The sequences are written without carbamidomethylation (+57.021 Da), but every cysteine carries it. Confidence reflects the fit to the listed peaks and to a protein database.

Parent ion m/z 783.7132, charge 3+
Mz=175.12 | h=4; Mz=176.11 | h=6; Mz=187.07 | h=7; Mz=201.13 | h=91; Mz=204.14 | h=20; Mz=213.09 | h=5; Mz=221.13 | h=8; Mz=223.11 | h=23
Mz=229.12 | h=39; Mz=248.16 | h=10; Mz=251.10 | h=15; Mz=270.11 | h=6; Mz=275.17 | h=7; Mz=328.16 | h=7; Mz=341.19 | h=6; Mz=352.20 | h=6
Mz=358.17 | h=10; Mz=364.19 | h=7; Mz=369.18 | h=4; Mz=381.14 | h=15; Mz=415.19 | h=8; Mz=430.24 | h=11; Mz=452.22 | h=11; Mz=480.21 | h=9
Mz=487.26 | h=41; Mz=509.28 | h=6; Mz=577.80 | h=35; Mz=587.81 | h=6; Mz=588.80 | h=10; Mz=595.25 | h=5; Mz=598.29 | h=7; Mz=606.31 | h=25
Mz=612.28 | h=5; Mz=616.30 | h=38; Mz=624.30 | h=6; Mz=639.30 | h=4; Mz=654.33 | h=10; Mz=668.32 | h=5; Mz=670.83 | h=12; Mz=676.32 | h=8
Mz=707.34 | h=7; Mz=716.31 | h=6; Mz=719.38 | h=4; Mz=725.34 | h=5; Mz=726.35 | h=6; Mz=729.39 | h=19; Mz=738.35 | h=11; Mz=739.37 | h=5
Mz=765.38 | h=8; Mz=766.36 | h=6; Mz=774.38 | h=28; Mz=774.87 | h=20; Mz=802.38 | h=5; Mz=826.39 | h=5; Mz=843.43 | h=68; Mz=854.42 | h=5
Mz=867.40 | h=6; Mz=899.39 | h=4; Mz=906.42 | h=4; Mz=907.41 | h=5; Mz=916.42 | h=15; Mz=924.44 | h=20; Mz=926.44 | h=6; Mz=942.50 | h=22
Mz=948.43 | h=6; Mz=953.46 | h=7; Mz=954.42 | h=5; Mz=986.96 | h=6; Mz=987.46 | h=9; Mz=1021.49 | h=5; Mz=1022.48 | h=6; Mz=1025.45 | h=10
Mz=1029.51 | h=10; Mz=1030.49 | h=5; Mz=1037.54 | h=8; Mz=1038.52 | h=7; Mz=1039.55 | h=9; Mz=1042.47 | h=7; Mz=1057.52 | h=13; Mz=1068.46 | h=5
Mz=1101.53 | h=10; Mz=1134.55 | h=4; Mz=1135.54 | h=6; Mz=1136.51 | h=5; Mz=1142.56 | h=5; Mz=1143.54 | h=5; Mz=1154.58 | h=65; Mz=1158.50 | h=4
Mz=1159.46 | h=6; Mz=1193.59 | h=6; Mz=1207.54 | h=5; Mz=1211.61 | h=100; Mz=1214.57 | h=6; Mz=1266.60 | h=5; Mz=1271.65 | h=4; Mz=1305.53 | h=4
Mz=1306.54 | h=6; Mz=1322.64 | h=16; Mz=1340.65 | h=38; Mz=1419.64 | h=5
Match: FTQGSGENKEEIINYEFDTK (confidence 0.70)
Observed mass: 2348.118 Da
Fragment ions:
221.13,a2
248.16,y2
595.25,b11-H2O 2+
639.30,y5
765.38,b14-H2O 2+
774.38,b14 2+
802.38,y6
899.39,y7-NH3
906.42,y15-NH3 2+
916.42,y7
986.96,y17 2+
987.46,y17 2+ isotope
1029.51,y8
1042.47,b18-H2O 2+
1101.53,y19 2+
1142.56,y9
1207.54,b11
1271.65,y10

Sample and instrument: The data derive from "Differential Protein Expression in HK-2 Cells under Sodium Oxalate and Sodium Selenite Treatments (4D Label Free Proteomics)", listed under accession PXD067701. This one is from Homo sapiens. Experimental condition: strain: HK-2; material: cells. Protease used: trypsin. Acquisition: HCD on Q Exactive.